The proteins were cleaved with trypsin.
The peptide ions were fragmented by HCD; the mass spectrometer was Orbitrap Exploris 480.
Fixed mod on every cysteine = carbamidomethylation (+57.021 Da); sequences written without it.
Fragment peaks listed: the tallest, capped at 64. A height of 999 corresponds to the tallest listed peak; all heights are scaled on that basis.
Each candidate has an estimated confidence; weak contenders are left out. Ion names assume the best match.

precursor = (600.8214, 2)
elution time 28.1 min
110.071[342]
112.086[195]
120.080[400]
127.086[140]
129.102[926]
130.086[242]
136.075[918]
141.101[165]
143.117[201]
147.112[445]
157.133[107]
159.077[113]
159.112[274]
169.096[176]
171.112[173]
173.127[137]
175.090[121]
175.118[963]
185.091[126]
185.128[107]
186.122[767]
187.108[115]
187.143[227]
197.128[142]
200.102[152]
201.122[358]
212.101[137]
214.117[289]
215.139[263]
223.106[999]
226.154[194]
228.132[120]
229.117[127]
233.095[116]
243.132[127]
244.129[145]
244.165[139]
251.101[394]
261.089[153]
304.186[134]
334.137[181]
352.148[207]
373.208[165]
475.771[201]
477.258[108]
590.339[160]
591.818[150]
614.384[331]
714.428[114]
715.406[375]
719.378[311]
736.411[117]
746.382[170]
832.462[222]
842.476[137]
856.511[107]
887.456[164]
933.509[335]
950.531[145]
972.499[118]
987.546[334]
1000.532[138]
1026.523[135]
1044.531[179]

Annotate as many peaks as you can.
112.086 is imm(R-NH3), 136.075 is imm(Y), 175.118 is y(1), 223.106 is a(2), 233.095 is b(2)-H2O, 251.101 is b(2), 304.186 is y(4)^2+, 334.137 is b(3)-H2O, 352.148 is b(3), 475.771 is y(7)^2+, 477.258 is y(3)-NH3, 590.339 is y(4)-NH3, 591.818 is p-H2O^2+, 719.378 is y(5)-NH3, 736.411 is y(5), 832.462 is y(6)-NH3, 933.509 is y(7)-NH3, 950.531 is y(7), 1026.523 is b(8)

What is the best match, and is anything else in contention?
SYTLELYRR (confidence 99%)

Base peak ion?
Peak m/z 223.106 -> a(2): the first 2 residues (SY), charge 1+, minus CO.

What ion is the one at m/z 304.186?
That peak, m/z 304.186, is y(4)^2+: the last 4 residues (LYRR), charge 2+.